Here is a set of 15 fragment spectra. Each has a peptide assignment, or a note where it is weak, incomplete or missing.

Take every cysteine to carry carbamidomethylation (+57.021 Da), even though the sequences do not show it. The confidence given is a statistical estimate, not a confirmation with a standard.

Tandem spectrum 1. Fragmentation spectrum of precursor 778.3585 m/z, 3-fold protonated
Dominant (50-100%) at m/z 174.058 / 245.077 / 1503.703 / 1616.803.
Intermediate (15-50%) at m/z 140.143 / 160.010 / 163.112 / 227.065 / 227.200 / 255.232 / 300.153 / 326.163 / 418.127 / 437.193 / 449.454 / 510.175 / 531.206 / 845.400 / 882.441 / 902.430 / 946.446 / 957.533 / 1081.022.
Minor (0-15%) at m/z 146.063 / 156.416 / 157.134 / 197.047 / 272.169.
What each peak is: y2 +PR 272.169 | y7 845.400 | y8 +T 946.446 | y13 1503.703 | y14 +L 1616.803 | b1 +[Acetyl]-M 174.058 | b3 +ED 418.127 | b4 +L 531.206 | y8-CH4SO 882.441 | a1 146.063 | ED-H2O internal 227.065 | ED internal 245.077 | LDA internal 300.153
Call: [Acetyl]-MEDLDALLSDLETTTSHM[Oxidation]PR (confidence 0.90)

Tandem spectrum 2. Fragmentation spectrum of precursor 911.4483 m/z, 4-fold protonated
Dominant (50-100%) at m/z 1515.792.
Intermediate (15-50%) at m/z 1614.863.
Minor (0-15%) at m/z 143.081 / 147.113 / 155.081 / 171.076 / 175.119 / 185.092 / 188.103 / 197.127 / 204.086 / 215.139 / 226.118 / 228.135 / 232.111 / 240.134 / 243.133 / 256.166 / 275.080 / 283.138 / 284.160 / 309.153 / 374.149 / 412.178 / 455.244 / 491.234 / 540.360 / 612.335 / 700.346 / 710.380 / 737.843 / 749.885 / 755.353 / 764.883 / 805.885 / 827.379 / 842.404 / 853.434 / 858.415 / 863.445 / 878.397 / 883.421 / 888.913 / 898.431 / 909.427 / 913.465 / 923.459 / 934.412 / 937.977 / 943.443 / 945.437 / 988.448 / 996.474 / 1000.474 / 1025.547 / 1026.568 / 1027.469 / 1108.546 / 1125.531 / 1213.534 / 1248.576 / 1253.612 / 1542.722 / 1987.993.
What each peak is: y1 +R 175.119 | y8 1025.547 | y13 1515.792 | y14 +V 1614.863 | y17 +NCV 1987.993 | y19²⁺ +DL 1108.546 | b2 +IE 243.133 | b8 827.379 | b9 +A 898.431 | b10 +E 1027.469 | b12 +GE 1213.534 | b15 +TLD 1542.722 | y5-NH3 710.380 | y13-NH3²⁺ 749.885 | a2 215.139 | PG internal 155.081 | VP internal 197.127 | LN internal 228.135 | NC internal 275.080 | PGQ internal 283.138 | NCV internal 374.149 | PGQAH internal 491.234
Call: IESSSSHVAEGETLDLNCVVPGQAHAQVTWHKR (confidence 0.90)

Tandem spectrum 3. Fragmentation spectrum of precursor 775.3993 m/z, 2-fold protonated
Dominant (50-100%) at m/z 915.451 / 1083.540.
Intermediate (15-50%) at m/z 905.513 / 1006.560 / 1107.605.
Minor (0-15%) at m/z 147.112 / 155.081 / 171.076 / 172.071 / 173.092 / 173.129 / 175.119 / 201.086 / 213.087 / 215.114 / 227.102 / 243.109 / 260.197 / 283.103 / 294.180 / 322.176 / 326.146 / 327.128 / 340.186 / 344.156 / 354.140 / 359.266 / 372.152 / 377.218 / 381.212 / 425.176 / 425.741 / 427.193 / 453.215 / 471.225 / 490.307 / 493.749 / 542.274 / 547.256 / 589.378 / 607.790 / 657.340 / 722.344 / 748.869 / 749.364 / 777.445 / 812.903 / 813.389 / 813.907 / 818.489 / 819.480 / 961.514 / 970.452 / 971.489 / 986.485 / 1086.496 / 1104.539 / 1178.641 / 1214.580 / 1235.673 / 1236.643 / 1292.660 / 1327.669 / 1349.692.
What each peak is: y1 +K 147.112 | y2 +I 260.197 | y3 +V 359.266 | y4 +M 490.307 | y5 +V 589.378 | y7 +TQ 818.489 | y8 +S 905.513 | y9 +T 1006.560 | y10 +T 1107.605 | y11 +A 1178.641 | y12 +G 1235.673 | y14 +GG 1349.692 | b2 +AE 201.086 | b5 +GGG 372.152 | b5-H2O 354.140 | b6-H2O 425.176 | a2 173.092 | a5 344.156 | GGG internal 172.071 | GGGA internal 243.109
Call: AEGGGATTSTQVMVIK (confidence 0.99)

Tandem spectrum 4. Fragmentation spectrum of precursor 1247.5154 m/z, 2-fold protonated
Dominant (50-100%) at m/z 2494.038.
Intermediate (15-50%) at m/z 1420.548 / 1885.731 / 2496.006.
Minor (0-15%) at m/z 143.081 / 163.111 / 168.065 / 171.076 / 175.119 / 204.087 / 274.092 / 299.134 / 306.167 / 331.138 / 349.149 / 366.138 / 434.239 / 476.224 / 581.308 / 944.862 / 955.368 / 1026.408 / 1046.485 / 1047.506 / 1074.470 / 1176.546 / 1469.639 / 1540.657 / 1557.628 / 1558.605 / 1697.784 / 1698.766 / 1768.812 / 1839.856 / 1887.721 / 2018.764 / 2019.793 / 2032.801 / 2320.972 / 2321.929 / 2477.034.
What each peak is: y1 +R 175.119 | y3 +WD 476.224 | y7 955.368 | y8 +A 1026.408 | y11 +PCH 1420.548 | y12 +H 1557.628 | y15 +PAC 1885.731 | y16 +F 2032.801 | b4 349.149 | b10 1074.470 | b4-H2O 331.138 | a10 1046.485 | prec 2494.038
Call: GFSGIFPACHPCHACFGDWDR (confidence 0.90)

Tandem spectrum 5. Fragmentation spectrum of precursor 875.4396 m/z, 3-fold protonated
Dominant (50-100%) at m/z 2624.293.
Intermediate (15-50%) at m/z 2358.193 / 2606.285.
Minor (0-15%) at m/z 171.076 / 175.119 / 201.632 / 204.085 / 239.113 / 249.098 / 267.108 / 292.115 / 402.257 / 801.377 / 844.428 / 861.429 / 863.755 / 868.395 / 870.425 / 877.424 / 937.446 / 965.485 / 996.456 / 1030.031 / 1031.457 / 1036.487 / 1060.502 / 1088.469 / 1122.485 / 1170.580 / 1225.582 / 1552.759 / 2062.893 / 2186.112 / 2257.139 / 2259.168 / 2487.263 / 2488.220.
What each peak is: y1 +R 175.119 | y3 +AR 402.257 | y3²⁺ 201.632 | y15²⁺ 844.428 | y17²⁺ +LE 965.485 | y19 +QQ 2186.112 | y20 +A 2257.139 | y21 +T 2358.193 | y22 +E 2487.263 | b2 +HE 267.108 | b8 937.446 | b9 +V 1036.487 | b22²⁺ 1225.582 | y21-H2O²⁺ 1170.580 | b2-H2O 249.098 | a2 239.113 | prec 2624.293
Call: HETAQQLEVLEQQSTSLGQDARR (confidence 0.90)

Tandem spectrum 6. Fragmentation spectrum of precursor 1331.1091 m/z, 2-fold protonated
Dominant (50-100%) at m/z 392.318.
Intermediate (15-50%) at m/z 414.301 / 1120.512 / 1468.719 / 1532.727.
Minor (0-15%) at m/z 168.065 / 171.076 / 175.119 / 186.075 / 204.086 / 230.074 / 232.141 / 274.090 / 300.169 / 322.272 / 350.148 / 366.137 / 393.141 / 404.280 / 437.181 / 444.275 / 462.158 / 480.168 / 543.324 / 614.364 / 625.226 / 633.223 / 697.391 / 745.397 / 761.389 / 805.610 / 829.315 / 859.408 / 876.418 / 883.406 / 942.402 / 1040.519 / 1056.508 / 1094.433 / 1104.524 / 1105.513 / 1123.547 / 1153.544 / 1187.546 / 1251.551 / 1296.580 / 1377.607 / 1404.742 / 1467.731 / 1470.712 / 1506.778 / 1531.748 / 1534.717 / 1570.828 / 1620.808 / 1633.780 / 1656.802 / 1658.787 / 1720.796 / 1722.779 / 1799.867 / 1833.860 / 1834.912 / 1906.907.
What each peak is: y1 +R 175.119 | y2 +G 232.141 | y5 +PIT 543.324 | y6 +A 614.364 | y7 +M[Oxidation] 761.389 | y14 1531.748 | b2 +ND 230.074 | b3 +Y 393.141 | b4 +S 480.168 | b6 +YW 829.315 | b7 +L 942.402 | b4-H2O 462.158 | b5-H2O 625.226 | b15-CH4SO 1722.779
Call: NDYSYWLSTPALM[Oxidation]PMNM[Oxidation]APITGR (confidence 0.40); or NDYSYWLSTPALM[Oxidation]PM[Oxidation]NMAPITGR (confidence 0.35); or NDYSYWLSTPALMPM[Oxidation]NM[Oxidation]APITGR (confidence 0.10)

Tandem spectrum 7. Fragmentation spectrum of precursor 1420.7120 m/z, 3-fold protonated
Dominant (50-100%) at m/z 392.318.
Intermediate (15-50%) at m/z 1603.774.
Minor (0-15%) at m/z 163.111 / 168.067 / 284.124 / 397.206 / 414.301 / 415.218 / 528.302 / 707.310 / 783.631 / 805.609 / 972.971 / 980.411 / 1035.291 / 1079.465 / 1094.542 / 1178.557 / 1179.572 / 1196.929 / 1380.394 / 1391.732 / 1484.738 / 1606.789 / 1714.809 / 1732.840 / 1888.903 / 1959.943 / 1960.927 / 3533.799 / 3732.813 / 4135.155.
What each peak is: y6 707.310 | y9 +SAD 980.411 | y11 +VV 1178.557 | y15 1603.774 | y18 +DIQ 1959.943 | y35 3732.813 | b4 415.218 | b5 +I 528.302 | b21²⁺ 1094.542 | y16-NH3 1714.809 | b3-H2O 284.124 | b4-H2O 397.206
Call: EATLIPSSRPPASDFMSSSLLIDIQPNTLVVSADQEMSGR (confidence 0.60); or anything else (confidence 0.40)

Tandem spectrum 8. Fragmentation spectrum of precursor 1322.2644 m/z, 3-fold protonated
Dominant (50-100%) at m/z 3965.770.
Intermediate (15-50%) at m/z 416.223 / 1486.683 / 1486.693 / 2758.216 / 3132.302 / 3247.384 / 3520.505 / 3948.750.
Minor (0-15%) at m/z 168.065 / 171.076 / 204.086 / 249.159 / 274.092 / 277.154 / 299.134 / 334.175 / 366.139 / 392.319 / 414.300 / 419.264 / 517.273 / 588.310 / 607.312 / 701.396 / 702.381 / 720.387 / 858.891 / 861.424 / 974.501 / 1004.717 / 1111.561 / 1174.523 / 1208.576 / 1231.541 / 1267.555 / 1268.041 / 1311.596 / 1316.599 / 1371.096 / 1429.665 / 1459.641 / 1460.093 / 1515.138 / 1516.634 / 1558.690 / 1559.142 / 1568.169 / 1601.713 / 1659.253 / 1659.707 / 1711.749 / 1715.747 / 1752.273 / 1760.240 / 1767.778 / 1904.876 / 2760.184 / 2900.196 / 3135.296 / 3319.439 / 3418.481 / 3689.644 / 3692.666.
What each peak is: y4 416.223 | y5 +T 517.273 | y6 +A 588.310 | y7 +L 701.396 | y8 +C 861.424 | y9 +L 974.501 | y10 +H 1111.561 | y13 +GCT 1429.665 | y14 +G 1486.693 | y28 3132.302 | b2 +LY 277.154 | b3 +G 334.175 | b7 720.387 | b11 1208.576 | b17 1904.876 | y26-NH3 2900.196 | b7-H2O 702.381 | b21-NH3²⁺ 1174.523 | b22-NH3²⁺ 1231.541 | b29-NH3 3247.384 | b31-H2O²⁺ 1715.747 | a2 249.159 | prec-NH3³⁺ 1316.599
Call: LYGITTALSQCPQGHNYCSVNNGGCTHLCLATPGSR (confidence 0.90)

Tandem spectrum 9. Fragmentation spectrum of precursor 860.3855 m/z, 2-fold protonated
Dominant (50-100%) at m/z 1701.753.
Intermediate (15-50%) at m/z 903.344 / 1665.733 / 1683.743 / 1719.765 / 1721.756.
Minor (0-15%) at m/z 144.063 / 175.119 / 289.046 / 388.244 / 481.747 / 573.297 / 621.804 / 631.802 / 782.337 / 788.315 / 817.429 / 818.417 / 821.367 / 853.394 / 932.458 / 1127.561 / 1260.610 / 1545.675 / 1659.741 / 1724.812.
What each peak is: y1 +R 175.119 | y3 +GR 388.244 | y8 817.429 | y9 +D 932.458 | y11²⁺ +GR 573.297 | y12 +D 1260.610 | b8 788.315 | b9 +D 903.344 | b16 1545.675 | y11-H2O 1127.561 | y12-H2O²⁺ 621.804 | prec 1719.765
Call: GETGDDGRDGVGSEGRR (confidence 0.90)

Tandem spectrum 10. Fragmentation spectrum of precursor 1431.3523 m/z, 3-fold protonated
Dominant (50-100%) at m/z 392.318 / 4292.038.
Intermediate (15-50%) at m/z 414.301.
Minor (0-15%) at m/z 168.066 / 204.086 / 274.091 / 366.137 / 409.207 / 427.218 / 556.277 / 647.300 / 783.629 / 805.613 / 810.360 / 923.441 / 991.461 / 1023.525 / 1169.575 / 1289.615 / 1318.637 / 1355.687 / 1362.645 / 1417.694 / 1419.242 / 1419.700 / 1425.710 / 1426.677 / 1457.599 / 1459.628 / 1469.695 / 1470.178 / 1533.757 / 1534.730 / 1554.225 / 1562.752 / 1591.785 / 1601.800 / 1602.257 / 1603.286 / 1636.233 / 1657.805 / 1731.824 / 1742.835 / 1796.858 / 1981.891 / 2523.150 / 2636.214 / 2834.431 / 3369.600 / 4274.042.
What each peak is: y5 647.300 | y6 +Y 810.360 | y7 +L 923.441 | y9 +FV 1169.575 | y11 +SV 1355.687 | y28²⁺ 1601.800 | b4 427.218 | b12 1457.599 | b17 1981.891 | b17²⁺ 991.461 | b22 2523.150 | b23 +L 2636.214 | b23²⁺ 1318.637 | b30 3369.600 | b4-H2O 409.207 | b5-H2O 556.277 | prec 4292.038
Call: [Gln->pyro-Glu]-QTITFQECVHDDSRPALPSTQQLSVDSVFVLYNQEEK (confidence 0.90)

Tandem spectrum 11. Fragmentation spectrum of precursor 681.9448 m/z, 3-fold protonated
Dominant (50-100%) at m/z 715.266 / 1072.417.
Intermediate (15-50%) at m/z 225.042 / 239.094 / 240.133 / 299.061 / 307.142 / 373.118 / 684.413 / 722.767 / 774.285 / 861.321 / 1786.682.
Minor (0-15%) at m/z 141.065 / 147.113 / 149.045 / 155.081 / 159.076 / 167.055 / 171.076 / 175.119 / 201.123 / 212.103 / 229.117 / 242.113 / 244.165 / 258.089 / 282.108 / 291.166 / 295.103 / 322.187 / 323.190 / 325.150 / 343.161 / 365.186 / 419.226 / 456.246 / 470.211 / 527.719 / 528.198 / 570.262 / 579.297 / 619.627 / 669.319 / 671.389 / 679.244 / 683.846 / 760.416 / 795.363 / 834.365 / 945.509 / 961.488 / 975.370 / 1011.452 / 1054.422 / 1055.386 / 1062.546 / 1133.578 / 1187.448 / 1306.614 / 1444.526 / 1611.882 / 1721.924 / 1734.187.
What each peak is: y1 +K 147.113 | y2 +C 307.142 | y3 +Y 470.211 | y6 +GSC 774.285 | y7 +S 861.321 | y8 +N 975.370 | y9 +P 1072.417 | y10 +D 1187.448 | y12 +PC 1444.526 | y12²⁺ 722.767 | y16 1786.682 | b2 +GT 159.076 | y9-NH3 1055.386 | y9-NH3²⁺ 528.198 | b2-H2O 141.065 | b3-H2O 240.133 | PGS internal 242.113 | PGST internal 343.161 | PCD internal 373.118
Call: GTVPGSTPCDPNSGSCYCK (confidence 0.99)

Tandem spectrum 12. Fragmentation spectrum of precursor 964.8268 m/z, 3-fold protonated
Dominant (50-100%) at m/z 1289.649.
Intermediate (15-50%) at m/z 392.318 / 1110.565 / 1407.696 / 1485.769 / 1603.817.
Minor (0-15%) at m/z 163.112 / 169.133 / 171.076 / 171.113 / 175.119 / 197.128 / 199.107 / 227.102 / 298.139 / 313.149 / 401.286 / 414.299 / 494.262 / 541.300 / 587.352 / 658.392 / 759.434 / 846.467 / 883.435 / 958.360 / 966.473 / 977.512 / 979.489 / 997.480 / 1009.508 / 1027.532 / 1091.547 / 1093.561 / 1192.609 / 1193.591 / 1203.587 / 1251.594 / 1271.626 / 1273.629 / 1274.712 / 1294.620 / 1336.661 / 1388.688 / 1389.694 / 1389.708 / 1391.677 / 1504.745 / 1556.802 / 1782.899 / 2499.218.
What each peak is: y1 +R 175.119 | y3 +LL 401.286 | y5 +AD 587.352 | y6 +A 658.392 | y7 +T 759.434 | y8 +S 846.467 | y9 +M 977.512 | y10 +N 1091.547 | y12 +PT 1289.649 | y14 +PV 1485.769 | y15 +A 1556.802 | y17 +PE 1782.899 | b5 541.300 | b9 1009.508 | b10 +T 1110.565 | b12 +PE 1336.661 | b13 +A 1407.696 | b14 +P 1504.745 | b15 +V 1603.817 | y17-NH3²⁺ 883.435 | b13-H2O 1389.694 | b25-NH3²⁺ 1294.620 | PV-CO internal 169.133 | TP-CO internal 171.113 | PV internal 197.128 | TP internal 199.107 | PE internal 227.102 | PEA internal 298.139 | PTN internal 313.149 | PEAPV internal 494.262
Call: IPSKDPLEETPEAPVPTNMSTAADLLR (confidence 0.99)

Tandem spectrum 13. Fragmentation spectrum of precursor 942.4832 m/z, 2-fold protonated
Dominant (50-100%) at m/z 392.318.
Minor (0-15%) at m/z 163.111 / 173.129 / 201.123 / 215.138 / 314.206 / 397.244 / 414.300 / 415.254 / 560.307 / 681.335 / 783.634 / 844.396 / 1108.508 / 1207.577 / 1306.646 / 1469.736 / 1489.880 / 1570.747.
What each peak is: y5 681.335 | y6 +Y 844.396 | y8 +TY 1108.508 | y9 +V 1207.577 | y10 +V 1306.646 | y12 +TY 1570.747 | b2 +SI 201.123 | b3 +I 314.206 | b4 +T 415.254 | b4-H2O 397.244 | b5-H2O 560.307 | a2 173.129
Call: SIITYVVTYYHYFSK (confidence 0.99)

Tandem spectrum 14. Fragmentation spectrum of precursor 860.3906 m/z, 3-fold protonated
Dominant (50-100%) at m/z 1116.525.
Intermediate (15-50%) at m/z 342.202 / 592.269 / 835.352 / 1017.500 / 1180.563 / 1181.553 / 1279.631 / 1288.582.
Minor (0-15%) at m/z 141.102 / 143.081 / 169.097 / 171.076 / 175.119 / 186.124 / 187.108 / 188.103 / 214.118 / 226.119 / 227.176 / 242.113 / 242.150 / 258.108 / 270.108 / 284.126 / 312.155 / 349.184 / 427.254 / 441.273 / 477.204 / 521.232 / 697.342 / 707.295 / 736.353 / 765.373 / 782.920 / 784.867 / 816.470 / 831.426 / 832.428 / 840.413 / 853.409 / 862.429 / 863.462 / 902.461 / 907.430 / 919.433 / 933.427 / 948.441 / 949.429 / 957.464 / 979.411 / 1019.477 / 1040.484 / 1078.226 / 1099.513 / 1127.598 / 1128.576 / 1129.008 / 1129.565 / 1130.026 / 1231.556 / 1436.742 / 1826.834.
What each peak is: y1 +R 175.119 | y3 +SS 349.184 | y5 +GD 521.232 | y6 +A 592.269 | y7 +D 707.295 | y8 +Q 835.352 | y9 +L 948.441 | y10 +A 1019.477 | y11 +P 1116.525 | y12 +D 1231.556 | y13 +G 1288.582 | b10 979.411 | y11-NH3 1099.513 | b3-H2O 270.108 | PA-CO internal 141.102 | AA internal 143.081 | PA internal 169.097 | LQ internal 242.150 | ADA internal 258.108 | DPA internal 284.126
Call: GTEFAESADAALQGDPALQDAGDSSR (confidence 0.99)

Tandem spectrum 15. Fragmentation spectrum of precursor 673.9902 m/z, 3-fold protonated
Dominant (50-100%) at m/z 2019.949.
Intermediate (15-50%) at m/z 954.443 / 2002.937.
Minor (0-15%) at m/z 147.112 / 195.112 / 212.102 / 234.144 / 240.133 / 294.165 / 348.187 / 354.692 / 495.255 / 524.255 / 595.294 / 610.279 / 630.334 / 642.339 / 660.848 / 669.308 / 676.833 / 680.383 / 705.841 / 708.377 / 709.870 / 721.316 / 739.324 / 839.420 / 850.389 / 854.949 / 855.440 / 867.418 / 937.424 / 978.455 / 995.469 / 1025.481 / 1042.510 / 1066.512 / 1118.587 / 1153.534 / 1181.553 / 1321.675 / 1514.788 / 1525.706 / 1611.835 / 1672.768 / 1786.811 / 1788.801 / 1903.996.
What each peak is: y1 +K 147.112 | y2 +S 234.144 | y3 +N 348.187 | y4 +F 495.255 | y5 +D 610.279 | y6 +E 739.324 | y7 +K 867.418 | y8 +Q 995.469 | y9 +A 1066.512 | b2 +HR 294.165 | b4 +TE 524.255 | b5 +A 595.294 | b6 +L 708.377 | b6²⁺ 354.692 | b7 +M 839.420 | b8 +D 954.443 | b9 +A 1025.481 | b10 +Q 1153.534 | b12²⁺ +KE 705.841 | b13 +D 1525.706 | b14 +F 1672.768 | b15 +N 1786.811 | b16²⁺ +S 937.424 | y6-H2O 721.316 | y7-NH3 850.389 | y8-NH3 978.455 | a6 680.383 | prec 2019.949
Call: HRTEALMDAQKEDFNSK (confidence 0.99)

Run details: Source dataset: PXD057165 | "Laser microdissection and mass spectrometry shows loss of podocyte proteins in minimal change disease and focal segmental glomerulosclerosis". Species: Homo sapiens. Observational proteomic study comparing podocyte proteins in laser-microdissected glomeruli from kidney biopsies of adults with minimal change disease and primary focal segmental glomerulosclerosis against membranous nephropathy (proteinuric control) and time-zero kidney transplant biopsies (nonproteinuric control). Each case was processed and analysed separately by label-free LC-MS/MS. Peptides were produced with trypsin as the protease. Acquisition instrument: Q Exactive.